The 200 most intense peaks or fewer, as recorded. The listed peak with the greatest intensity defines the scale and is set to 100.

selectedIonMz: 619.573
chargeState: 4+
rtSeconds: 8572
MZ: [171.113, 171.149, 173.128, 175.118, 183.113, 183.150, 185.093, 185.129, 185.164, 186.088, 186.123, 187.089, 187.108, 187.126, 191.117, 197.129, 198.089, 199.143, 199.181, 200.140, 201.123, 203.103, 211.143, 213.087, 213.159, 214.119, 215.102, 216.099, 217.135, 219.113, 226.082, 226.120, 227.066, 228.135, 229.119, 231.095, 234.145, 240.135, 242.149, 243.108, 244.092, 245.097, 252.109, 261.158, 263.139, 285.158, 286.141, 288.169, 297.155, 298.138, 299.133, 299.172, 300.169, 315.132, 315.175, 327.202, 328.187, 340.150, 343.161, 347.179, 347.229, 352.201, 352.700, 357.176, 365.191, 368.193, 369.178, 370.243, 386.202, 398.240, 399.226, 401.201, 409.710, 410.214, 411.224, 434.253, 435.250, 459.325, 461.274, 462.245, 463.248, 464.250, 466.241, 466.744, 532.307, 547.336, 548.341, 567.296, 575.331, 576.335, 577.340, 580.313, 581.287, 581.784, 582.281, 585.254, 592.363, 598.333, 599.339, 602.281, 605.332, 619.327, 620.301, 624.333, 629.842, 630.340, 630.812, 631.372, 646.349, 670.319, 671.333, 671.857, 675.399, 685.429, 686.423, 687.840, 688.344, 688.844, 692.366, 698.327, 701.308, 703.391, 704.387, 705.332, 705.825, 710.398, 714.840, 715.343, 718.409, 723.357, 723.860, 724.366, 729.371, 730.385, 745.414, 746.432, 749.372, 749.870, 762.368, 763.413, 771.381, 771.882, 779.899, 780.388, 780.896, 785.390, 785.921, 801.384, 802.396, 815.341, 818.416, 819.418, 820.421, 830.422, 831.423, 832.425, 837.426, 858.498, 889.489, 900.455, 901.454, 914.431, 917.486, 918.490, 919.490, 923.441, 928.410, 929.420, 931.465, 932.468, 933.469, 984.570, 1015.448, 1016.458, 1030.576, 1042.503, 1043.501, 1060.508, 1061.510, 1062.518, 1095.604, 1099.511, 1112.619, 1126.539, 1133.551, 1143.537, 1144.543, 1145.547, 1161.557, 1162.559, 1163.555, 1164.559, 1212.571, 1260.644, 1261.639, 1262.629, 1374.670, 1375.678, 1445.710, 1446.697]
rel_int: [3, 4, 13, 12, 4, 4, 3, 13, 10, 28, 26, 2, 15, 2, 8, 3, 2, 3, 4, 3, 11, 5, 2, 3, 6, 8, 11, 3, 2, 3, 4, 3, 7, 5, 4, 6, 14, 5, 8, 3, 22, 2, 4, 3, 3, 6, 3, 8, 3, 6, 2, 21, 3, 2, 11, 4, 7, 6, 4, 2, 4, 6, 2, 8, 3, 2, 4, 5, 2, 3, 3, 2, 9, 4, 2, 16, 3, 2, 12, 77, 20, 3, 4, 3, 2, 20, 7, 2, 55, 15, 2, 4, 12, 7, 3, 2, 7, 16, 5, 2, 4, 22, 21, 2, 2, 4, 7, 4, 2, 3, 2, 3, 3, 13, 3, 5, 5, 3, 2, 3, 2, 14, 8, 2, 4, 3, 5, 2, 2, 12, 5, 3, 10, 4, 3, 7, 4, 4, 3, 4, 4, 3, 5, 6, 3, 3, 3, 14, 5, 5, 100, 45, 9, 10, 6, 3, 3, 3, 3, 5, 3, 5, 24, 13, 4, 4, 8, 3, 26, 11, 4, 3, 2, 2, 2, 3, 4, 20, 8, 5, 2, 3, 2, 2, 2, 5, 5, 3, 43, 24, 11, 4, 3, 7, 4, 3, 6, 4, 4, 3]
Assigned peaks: 173.128 internal VT-CO, 183.113 internal VT-H2O, 185.093 internal TT-H2O, 185.129 internal LA, 185.164 internal VL-CO, 186.088 internal AN, 186.123 internal NV-CO, 187.089 internal AN isotope, 187.108 internal DV-CO, 187.126 internal NV-CO isotope, 191.117 internal AF-CO, 200.140 internal NL-CO, 201.123 internal VT, 203.103 internal TT, 213.159 internal VL, 214.119 internal NV, 215.102 internal DV, 216.099 internal QD-CO, 219.113 internal AF, 228.135 internal NL, 234.145 y2, 242.149 internal LQ, 244.092 internal QD, 245.097 internal QD isotope, 252.109 internal HN, 261.158 internal FL, 285.158 internal ANV, 288.169 b5++, 299.172 internal LAN, 315.175 b3, 328.187 internal DVL, 343.161 internal QDV, 347.229 y3, 352.201 b6++, 352.700 b6++ isotope, 357.176 internal LQD, 365.191 y6++, 386.202 internal ANVT, 398.240 internal VLAN, 399.226 internal DVLA, 401.201 b7-NH3++, 409.710 b7++, 410.214 b7++ isotope, 434.253 a4, 461.274 y4, 462.245 b4, 463.248 b4 isotope, 464.250 b4 2nd isotope, 466.241 y8++, 466.744 y8++ isotope, 547.336 a5, 548.341 a5 isotope, 575.331 b5, 576.335 b5 isotope, 577.340 b5 2nd isotope, 581.287 y10++, 581.784 y10++ isotope, 582.281 y10++ 2nd isotope, 598.333 y5, 599.339 y5 isotope, 630.812 y11++, 675.399 a6, 687.840 y12++, 688.344 y12++ isotope, 688.844 y12++ 2nd isotope, 703.391 b6, 714.840 y13-NH3++, 715.343 y13-NH3++ isotope, 723.357 y13++, 723.860 y13++ isotope, 724.366 y13++ 2nd isotope, 729.371 y6, 771.381 y14-NH3++, 771.882 y14-NH3++ isotope, 779.899 y14++, 801.384 b7-NH3, 818.416 b7, 819.418 b7 isotope, 820.421 b7 2nd isotope, 830.422 y7, 831.423 y7 isotope, 832.425 y7 2nd isotope, 889.489 a8, 900.455 b8-NH3, 901.454 b8-NH3 isotope, 917.486 b8, 918.490 b8 isotope, 919.490 b8 2nd isotope, 931.465 y8, 932.468 y8 isotope, 933.469 y8 2nd isotope, 1030.576 b9, 1042.503 y9-H2O, 1043.501 y9-H2O isotope, 1060.508 y9, 1061.510 y9 isotope, 1062.518 y9 2nd isotope, 1143.537 y10-H2O, 1144.543 y10-H2O isotope, 1145.547 y10-H2O 2nd isotope, 1161.557 y10, 1162.559 y10 isotope, 1163.555 y10 2nd isotope, 1164.559 y10 3rd isotope, 1374.670 y12, 1375.678 y12 isotope, 1445.710 y13
Hits:
1. RSAFLQDVLANVTETTMHNLSK | very high, 99%
Formula: C106H175N31O35S
Theoretical neutral mass: 2474.2588 Da
Matched intensity: 75%
Bond coverage: 18 of 21
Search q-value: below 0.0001
Species: Cupriavidus metallidurans
Observed mass: 2474.263 Da
Residues the ladder does not order: R1-A3, S21-K22

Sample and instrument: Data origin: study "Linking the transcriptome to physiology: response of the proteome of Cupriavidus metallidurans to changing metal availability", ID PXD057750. Source organism: Cupriavidus metallidurans CH34. Recorded for this sample: medium: Tris-buffered mineral salt medium with sodium gluconate. Proteins were digested with trypsin. The measurements used Orbitrap Exploris 480 as the mass spectrometer and HCD for fragmentation.